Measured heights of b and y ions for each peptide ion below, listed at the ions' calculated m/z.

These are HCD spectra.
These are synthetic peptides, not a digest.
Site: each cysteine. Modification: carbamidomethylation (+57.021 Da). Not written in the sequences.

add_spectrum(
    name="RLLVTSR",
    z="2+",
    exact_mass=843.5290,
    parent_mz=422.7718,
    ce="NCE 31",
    peaks={175.1190: (100, "y1"), 363.1987: (7, "y3"), 383.2765: (13, "b3"), 462.2671: (13, "y4"), 482.3449: (27, "b4"), 575.3511: (40, "y5"), 583.3926: (20, "b5"), 670.4246: (27, "b6"), 688.4352: (60, "y6")}
)

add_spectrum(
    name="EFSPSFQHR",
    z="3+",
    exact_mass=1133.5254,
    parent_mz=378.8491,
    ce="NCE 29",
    peaks={175.1190: (51, "y1"), 294.1561: (10, "y4++"), 312.1779: (32, "y2"), 337.6721: (38, "y5++"), 386.1985: (91, "y6++"), 429.7145: (17, "y7++"), 440.2365: (43, "y3"), 587.3049: (54, "y4"), 674.3369: (100, "y5"), 771.3896: (8, "y6")}
)

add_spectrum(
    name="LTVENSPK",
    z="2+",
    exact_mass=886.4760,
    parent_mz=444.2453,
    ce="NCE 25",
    peaks={215.1390: (34, "b2"), 244.1656: (7, "y2"), 331.1976: (3, "y3"), 337.1794: (8, "y6++"), 387.7032: (5, "y7++"), 445.2405: (9, "y4"), 574.2831: (30, "y5"), 673.3515: (100, "y6"), 774.3992: (45, "y7")}
)

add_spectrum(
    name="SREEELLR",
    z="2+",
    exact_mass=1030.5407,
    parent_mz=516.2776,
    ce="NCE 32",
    peaks={175.1190: (100, "y1"), 244.1404: (12, "b2"), 288.2030: (10, "y2"), 316.1377: (2, "b5++"), 372.6798: (2, "b6++"), 373.1830: (9, "b3"), 401.2871: (38, "y3"), 472.7616: (7, "y7++"), 502.2256: (22, "b4"), 530.3297: (33, "y4"), 631.2682: (62, "b5"), 659.3723: (30, "y5"), 744.3522: (75, "b6"), 788.4149: (69, "y6"), 857.4363: (64, "b7")}
)